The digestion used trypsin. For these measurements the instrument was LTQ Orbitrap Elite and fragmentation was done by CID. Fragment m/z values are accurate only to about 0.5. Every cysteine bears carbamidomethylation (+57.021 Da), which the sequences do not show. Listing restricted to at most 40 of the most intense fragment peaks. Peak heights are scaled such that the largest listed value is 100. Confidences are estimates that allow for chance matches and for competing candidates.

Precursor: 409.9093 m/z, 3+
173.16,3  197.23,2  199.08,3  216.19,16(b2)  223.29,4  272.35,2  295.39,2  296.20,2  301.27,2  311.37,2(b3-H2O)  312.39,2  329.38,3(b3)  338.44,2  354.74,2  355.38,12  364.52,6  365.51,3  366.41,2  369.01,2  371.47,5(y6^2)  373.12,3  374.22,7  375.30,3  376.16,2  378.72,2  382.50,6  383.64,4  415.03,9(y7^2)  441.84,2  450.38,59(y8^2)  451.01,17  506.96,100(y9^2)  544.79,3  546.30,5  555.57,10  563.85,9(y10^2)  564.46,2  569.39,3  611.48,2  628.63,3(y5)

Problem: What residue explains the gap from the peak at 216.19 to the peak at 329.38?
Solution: A gap of 113.19 fits leucine or isoleucine (L/I), residue mass 113.08.

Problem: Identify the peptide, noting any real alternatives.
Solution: TNLASISLRPR, 99%

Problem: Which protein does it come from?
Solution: ubiquitinyl hydrolase 1 (Usp10, Q9W0L7), residues 1100 to 1110.

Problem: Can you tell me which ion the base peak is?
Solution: m/z: 506.96 | Ion: y9^2 | Description: the last 9 residues (LASISLRPR), charge 2+

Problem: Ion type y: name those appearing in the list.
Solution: y5, y6, y7, y8, y9 and y10.